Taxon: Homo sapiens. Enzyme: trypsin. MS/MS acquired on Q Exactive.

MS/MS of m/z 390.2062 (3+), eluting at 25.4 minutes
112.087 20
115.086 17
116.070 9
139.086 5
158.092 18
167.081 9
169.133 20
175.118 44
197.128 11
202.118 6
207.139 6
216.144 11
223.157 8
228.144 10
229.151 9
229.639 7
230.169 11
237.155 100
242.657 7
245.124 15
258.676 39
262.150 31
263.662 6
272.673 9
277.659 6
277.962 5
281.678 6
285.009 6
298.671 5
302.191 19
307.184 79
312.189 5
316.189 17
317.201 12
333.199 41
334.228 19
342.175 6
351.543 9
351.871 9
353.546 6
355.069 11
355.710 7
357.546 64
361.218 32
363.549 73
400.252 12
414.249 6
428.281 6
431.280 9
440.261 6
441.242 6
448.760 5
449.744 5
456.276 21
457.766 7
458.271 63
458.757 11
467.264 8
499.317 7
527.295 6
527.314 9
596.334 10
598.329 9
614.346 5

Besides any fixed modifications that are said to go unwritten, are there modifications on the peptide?
Yes, it has a TMT 6/10/11-plex tag on the N-terminus and phosphorylation on S4.

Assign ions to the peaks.
175.118 -> y1, 262.150 -> y2, 361.218 -> y3, 458.271 -> y4, 229.639 -> y4²⁺, 317.201 -> b1, 237.155 -> b2²⁺, 272.673 -> b3²⁺, 158.092 -> y1-NH3, 245.124 -> y2-NH3, 440.261 -> y4-H2O, 441.242 -> y4-NH3, 527.295 -> y5-H3PO4, 598.329 -> y6-H3PO4, 456.276 -> b2-NH3, 527.314 -> b3-NH3, 307.184 -> b4-H3PO4²⁺, 355.710 -> b5-H3PO4²⁺, 448.760 -> b7-H3PO4²⁺, 357.546 -> prec-H3PO4³⁺, 169.133 -> PV-CO internal, 197.128 -> PV internal, 228.144 -> RA internal, 112.087 -> Imm-R-NH3, 230.169 -> whole tag

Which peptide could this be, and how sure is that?
[TMT6plex]-SRAS[Phospho]PVSR
Probability: 0.99
Other candidates: -